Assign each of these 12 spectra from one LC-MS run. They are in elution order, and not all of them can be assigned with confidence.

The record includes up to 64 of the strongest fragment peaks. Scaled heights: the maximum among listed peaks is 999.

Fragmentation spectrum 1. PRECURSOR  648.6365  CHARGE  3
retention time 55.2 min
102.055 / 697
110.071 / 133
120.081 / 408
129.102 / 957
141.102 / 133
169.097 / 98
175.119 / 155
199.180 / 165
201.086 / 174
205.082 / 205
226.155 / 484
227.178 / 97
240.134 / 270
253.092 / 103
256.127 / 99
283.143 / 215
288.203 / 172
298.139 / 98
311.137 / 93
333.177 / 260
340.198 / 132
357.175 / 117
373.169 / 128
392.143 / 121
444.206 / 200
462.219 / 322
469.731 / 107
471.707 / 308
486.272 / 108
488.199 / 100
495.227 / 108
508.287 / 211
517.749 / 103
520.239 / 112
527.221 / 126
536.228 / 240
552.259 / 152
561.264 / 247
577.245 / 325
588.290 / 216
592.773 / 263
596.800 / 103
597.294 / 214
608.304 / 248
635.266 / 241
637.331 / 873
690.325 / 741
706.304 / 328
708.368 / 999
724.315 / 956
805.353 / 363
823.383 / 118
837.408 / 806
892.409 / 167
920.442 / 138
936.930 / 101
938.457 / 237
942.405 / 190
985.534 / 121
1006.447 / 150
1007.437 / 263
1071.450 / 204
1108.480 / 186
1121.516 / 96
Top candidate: none found

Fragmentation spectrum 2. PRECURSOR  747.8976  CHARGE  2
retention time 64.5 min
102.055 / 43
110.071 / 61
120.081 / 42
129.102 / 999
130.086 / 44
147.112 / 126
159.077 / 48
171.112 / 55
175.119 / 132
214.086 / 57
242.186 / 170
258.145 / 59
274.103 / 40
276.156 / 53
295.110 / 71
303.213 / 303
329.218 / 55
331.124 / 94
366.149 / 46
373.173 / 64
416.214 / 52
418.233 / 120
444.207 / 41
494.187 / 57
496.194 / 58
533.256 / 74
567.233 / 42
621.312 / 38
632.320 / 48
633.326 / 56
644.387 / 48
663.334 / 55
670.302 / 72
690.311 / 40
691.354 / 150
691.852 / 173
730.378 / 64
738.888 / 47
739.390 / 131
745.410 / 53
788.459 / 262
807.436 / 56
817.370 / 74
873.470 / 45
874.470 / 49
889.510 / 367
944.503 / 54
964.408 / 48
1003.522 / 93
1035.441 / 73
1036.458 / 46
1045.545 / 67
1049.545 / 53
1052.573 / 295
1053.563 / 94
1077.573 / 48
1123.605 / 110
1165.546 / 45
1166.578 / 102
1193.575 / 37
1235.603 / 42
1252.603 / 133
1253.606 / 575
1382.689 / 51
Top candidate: IKSYEQLVDAAEK as its M+1 isotope
Confidence: 99%
Peak assignments: {"102.055": "imm E", "129.102": "y1-H2O+", "130.086": "y1-NH3+", "147.112": "y1+", "242.186": "b2+", "258.145": "y2-H2O+", "276.156": "y2+", "329.218": "b3+", "418.233": "y4+", "533.256": "y5+", "632.320": "y6+", "633.326": "y6+ M+1", "738.888": "precursor-NH3++", "739.390": "precursor-NH3++ M+1", "745.410": "y7+", "873.470": "y8+", "874.470": "y8+ M+1", "944.503": "b8-NH3+", "1252.603": "y11+", "1253.606": "y11+ M+1"}

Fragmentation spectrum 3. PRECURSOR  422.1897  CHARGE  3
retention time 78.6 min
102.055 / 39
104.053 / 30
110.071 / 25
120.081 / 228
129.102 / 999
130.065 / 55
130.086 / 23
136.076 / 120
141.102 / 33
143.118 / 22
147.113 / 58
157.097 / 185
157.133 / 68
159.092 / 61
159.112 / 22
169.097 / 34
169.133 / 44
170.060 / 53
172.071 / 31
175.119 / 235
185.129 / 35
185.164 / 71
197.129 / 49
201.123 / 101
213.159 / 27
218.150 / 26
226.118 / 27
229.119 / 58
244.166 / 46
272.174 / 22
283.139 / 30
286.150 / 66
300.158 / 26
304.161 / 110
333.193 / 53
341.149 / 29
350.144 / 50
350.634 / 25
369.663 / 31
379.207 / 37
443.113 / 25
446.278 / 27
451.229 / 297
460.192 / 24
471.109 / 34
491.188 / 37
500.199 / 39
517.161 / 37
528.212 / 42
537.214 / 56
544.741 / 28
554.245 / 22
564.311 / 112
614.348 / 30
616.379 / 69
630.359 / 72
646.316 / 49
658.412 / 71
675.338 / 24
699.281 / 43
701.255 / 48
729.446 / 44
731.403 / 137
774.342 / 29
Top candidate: GVGNYGEIFER + an aluminium ion in place of three protons (+23.958 Da) (site open)
Confidence: 90%
Peak assignments: {"102.055": "imm E", "120.081": "imm F", "129.102": "a2+", "136.076": "imm Y", "157.097": "b2+", "172.071": "internal GN", "175.119": "y1+", "226.118": "y3++", "286.150": "y2-H2O+", "304.161": "y2+", "451.229": "y3+", "460.192": "y7-H2O++", "564.311": "y4+", "774.342": "y6+"}

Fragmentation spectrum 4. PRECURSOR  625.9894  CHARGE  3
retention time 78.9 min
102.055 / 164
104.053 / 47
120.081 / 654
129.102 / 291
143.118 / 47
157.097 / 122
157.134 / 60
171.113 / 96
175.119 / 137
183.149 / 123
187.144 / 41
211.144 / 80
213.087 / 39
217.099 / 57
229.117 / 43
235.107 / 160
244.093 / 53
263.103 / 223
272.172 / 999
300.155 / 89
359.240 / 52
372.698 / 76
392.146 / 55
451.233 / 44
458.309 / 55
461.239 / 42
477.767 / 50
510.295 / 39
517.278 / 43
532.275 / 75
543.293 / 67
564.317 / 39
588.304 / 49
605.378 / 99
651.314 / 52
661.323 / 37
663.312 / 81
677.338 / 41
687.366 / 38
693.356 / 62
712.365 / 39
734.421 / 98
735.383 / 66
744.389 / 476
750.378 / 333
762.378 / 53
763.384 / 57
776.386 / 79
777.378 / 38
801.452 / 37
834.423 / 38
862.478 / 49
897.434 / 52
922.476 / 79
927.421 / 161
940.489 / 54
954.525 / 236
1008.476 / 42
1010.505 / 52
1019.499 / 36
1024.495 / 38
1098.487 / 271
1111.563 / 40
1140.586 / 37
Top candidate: KATTVGEINEAVMAAAN[+0.9840]GK
Confidence: 25%
Peak assignments: {"102.055": "imm E", "104.053": "imm M", "129.102": "y1-H2O+", "461.239": "y5+", "532.275": "y6+", "651.314": "y13-NH3++", "663.312": "y7+", "687.366": "b7+", "735.383": "b15-NH3++", "762.378": "y8+"}

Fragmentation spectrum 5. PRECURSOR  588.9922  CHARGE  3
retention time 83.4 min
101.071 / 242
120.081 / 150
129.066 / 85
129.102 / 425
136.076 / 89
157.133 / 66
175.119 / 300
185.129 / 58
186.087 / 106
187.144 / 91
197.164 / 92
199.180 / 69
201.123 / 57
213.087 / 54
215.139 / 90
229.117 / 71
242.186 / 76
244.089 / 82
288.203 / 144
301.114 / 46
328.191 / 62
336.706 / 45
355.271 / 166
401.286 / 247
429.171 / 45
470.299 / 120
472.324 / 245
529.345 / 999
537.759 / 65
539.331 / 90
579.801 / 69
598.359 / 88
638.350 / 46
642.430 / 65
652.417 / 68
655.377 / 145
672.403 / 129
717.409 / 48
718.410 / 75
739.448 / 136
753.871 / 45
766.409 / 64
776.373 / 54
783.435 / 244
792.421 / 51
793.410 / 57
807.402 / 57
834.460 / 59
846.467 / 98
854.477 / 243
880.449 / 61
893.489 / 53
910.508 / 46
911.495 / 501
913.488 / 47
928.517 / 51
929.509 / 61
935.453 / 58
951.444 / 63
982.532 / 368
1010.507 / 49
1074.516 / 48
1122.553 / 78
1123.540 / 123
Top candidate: KLLDQGQAGDN[-17.0265]IGALIR
Confidence: 75%
Peak assignments: {"101.071": "imm Q", "129.066": "internal AG", "157.133": "internal AL-CO", "175.119": "y1+", "185.129": "internal AL", "186.087": "internal QG", "201.123": "internal LD-CO", "229.117": "internal LD", "242.186": "b2+", "288.203": "y2+", "301.114": "internal DQG", "328.191": "b6++", "355.271": "b3+", "401.286": "y3+", "429.171": "internal DQGQ", "470.299": "b4+", "472.324": "y4+", "529.345": "y5+", "598.359": "b5+", "638.350": "b6-NH3+", "642.430": "y6+", "655.377": "b6+", "739.448": "y7+", "766.409": "b7-NH3+", "783.435": "b7+", "854.477": "b8+", "893.489": "b9-H2O+", "911.495": "b9+", "982.532": "y10+", "1123.540": "b11+"}

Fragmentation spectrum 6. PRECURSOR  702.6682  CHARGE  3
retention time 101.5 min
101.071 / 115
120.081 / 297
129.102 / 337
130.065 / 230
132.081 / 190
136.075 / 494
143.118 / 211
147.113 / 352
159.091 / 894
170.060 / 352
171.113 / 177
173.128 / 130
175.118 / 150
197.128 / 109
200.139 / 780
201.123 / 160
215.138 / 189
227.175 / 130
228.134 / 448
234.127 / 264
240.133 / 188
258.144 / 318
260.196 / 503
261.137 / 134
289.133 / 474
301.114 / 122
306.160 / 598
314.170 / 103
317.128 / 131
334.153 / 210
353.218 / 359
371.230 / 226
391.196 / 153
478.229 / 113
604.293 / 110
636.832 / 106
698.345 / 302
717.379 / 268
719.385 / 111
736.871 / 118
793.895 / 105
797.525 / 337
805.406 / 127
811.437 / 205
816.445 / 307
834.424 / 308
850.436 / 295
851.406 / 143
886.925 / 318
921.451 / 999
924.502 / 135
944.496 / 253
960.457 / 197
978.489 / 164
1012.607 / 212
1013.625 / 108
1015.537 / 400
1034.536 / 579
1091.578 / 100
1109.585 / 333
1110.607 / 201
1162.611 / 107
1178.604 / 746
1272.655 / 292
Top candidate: WFADNAEYGQLLH[+57.0215]EDLK
Confidence: 65%
Also possible: WFADNAEYGQLLHED[+57.0215]LK (confidence 5%)
The fragments leave the site open.
Peak assignments (first sequence): {"101.071": "imm Q", "120.081": "imm F", "129.102": "y1-H2O+", "136.075": "imm Y", "147.113": "y1+", "159.091": "imm W", "260.196": "y2+", "301.114": "internal ADN", "306.160": "a2+", "334.153": "b2+", "636.832": "y10++", "698.345": "y5+", "736.871": "y12++", "793.895": "y13++", "811.437": "y6+", "851.406": "y14++", "886.925": "y15++", "960.457": "y16++", "1091.578": "y9-H2O+", "1109.585": "y9+", "1272.655": "y10+"}

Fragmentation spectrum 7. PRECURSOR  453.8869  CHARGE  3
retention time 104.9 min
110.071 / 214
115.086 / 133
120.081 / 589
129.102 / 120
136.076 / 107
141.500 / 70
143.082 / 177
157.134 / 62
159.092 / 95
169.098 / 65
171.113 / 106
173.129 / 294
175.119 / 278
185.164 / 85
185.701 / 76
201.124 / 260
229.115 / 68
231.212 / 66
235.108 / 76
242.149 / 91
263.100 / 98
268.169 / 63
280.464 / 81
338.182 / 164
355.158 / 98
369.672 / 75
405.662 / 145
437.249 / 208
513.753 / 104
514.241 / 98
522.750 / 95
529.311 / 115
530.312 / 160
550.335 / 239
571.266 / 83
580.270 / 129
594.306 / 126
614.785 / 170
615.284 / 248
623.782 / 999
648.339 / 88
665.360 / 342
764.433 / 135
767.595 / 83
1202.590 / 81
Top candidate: ISDEIVDLVYR plus a calcium ion in place of two protons (+37.947 Da), site not determined
Confidence: 90%
Peak assignments: {"136.076": "imm Y", "173.129": "a2+", "175.119": "y1+", "201.124": "b2+", "338.182": "y2+", "437.249": "y3+", "513.753": "y8-H2O++", "514.241": "y8-NH3++", "522.750": "y8++", "550.335": "y4+", "571.266": "y9-H2O++", "580.270": "y9++", "614.785": "y10-H2O++", "615.284": "y10-H2O++ M+1", "623.782": "y10++", "648.339": "y5-NH3+", "665.360": "y5+", "764.433": "y6+"}

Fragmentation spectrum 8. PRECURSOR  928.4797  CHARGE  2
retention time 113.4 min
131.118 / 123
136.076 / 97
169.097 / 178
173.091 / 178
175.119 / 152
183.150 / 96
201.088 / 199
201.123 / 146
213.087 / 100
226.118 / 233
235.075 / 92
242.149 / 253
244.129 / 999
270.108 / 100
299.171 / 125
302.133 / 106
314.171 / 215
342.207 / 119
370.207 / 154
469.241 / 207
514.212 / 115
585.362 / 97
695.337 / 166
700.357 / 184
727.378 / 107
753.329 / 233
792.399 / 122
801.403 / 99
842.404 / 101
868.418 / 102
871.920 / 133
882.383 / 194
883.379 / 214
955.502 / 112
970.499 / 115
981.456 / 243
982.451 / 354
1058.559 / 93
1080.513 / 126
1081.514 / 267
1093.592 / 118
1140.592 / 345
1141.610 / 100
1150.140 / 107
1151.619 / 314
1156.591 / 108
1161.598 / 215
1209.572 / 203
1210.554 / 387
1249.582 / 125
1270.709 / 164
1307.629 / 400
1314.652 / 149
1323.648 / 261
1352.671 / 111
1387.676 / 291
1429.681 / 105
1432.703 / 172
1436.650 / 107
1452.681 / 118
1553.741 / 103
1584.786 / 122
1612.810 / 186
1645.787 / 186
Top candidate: TVAPGDYPVTLYQAFGR as its M+1 isotope
Confidence: 60%
Peak assignments: {"136.076": "imm Y", "175.119": "y1+", "201.123": "b2+", "792.399": "y14++", "955.502": "y8+", "1151.619": "y10+", "1387.676": "b13-H2O+"}

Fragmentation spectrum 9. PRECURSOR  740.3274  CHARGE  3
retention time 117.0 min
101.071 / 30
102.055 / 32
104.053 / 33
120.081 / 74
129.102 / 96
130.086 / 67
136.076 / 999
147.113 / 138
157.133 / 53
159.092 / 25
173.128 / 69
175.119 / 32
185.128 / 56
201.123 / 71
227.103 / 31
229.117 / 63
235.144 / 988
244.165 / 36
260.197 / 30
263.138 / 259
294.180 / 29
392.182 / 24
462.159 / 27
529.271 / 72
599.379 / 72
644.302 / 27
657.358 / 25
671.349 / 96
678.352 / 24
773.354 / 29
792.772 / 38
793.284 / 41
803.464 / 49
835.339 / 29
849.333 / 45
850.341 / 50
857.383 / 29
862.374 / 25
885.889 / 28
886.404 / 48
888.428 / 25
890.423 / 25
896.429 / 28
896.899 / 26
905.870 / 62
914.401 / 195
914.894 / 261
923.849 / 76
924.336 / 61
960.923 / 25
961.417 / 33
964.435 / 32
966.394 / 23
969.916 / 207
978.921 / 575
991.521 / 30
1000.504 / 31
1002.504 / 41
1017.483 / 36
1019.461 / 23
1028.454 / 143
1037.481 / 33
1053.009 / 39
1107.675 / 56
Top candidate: YVEGGSYEYAAGMGFPELIK and a calcium ion in place of two protons (+37.947 Da), position not fixed by the fragments
Confidence: 90%
Peak assignments: {"102.055": "imm E", "104.053": "imm M", "120.081": "imm F", "129.102": "y1-H2O+", "130.086": "y1-NH3+", "136.076": "imm Y", "147.113": "y1+", "201.123": "internal VE-CO", "227.103": "internal PE", "229.117": "internal VE", "235.144": "a2+", "260.197": "y2+", "263.138": "b2+", "392.182": "b3+", "599.379": "y5+", "803.464": "y7+", "857.383": "y15++", "885.889": "y16++", "914.401": "y17++", "969.916": "y18-H2O++", "978.921": "y18++", "991.521": "y9+", "1028.454": "y19++"}

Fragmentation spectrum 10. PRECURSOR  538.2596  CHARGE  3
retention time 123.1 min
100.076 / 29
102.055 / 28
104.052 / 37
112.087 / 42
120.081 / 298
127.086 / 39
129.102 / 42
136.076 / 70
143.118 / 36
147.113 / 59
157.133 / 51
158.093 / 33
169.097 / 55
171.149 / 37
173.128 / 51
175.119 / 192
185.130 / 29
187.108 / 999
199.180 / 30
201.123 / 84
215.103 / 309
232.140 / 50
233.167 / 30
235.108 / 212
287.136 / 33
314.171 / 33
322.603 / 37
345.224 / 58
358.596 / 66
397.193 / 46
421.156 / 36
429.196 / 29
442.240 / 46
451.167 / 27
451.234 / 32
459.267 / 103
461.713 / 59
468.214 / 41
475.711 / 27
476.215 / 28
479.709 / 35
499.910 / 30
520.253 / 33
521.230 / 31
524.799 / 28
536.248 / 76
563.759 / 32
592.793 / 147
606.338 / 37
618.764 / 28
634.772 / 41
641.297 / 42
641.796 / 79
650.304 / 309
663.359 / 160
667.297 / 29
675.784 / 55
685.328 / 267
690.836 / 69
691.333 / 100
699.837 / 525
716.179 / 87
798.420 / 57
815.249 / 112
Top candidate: DVVDILGAEGFNIGR with a calcium ion in place of two protons (+37.947 Da) (unlocalised)
Confidence: 90%
Peak assignments: {"112.087": "imm R-NH3", "120.081": "imm F", "158.093": "y1-NH3+", "175.119": "y1+", "187.108": "a2+", "215.103": "b2+", "232.140": "y2+", "314.171": "b3+", "345.224": "y3+", "429.196": "b4+", "442.240": "y4-NH3+", "459.267": "y4+", "479.709": "y9++", "536.248": "y10++", "592.793": "y11++", "606.338": "y5+", "641.297": "y12-H2O++", "641.796": "y12-NH3++", "650.304": "y12++", "663.359": "y6+", "690.836": "y13-H2O++", "691.333": "y13-H2O++ M+1", "699.837": "y13++"}

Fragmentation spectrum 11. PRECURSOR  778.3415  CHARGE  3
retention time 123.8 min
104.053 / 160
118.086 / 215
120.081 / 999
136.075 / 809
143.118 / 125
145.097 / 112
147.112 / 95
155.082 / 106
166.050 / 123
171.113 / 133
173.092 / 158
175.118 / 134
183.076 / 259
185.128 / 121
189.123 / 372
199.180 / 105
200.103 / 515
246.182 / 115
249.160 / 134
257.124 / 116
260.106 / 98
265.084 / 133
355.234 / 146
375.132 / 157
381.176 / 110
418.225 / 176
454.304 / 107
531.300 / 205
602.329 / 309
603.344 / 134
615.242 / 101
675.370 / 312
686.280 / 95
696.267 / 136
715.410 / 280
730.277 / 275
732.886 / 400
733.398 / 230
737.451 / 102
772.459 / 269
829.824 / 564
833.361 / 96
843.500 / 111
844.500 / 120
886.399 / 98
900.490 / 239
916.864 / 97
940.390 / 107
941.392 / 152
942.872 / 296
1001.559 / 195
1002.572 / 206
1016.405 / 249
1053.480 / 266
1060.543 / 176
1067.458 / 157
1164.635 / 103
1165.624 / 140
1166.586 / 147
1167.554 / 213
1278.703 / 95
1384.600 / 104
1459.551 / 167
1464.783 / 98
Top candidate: AQGPTMEYAPGYAPADPEFIAV with a calcium ion in place of two protons (+37.947 Da) (unlocalised)
Confidence: 40%
Peak assignments: {"104.053": "imm M", "118.086": "y1+", "120.081": "imm F", "136.075": "imm Y", "171.113": "y2-H2O+", "183.076": "b2-NH3+", "189.123": "y2+", "200.103": "b2+", "257.124": "b3+", "675.370": "y6+", "1384.600": "y13+"}

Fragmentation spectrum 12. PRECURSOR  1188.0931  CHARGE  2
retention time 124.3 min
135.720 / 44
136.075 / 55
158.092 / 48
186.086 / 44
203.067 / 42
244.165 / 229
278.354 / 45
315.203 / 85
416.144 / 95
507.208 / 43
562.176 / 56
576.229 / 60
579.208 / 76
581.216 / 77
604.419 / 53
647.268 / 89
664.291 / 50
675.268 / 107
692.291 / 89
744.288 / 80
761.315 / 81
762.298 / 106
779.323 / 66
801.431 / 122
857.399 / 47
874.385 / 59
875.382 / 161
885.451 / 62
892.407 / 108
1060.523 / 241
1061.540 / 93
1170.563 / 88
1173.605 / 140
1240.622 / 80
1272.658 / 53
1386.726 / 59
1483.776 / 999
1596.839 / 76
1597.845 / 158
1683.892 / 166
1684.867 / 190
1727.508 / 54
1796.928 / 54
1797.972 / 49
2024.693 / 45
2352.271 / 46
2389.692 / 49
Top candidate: NAN[+0.9840]DYLSLPNVIC[+57.0215]VGGSWVAPK
Confidence: 95%
Peak assignments: {"136.075": "imm Y", "158.092": "a2+", "186.086": "b2+", "244.165": "y2+", "315.203": "y3+", "416.144": "b4+", "507.208": "internal N[+0.9840]DYL", "562.176": "b5-NH3+", "579.208": "b5+", "664.291": "a6+", "675.268": "b6-NH3+", "692.291": "b6+", "761.315": "b7-H2O+", "762.298": "b7-NH3+", "779.323": "b7+", "801.431": "y8+", "874.385": "b8-H2O+", "875.382": "b8-NH3+", "892.407": "b8+", "1060.523": "y10+", "1173.605": "y11+", "1272.658": "y12+", "1386.726": "y13+", "1483.776": "y14+", "1596.839": "y15+", "1683.892": "y16+"}

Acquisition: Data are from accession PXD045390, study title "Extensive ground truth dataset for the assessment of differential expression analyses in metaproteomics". Protein digestion was performed with trypsin. Instrument used: Orbitrap Exploris 480. Fragmentation used: HCD.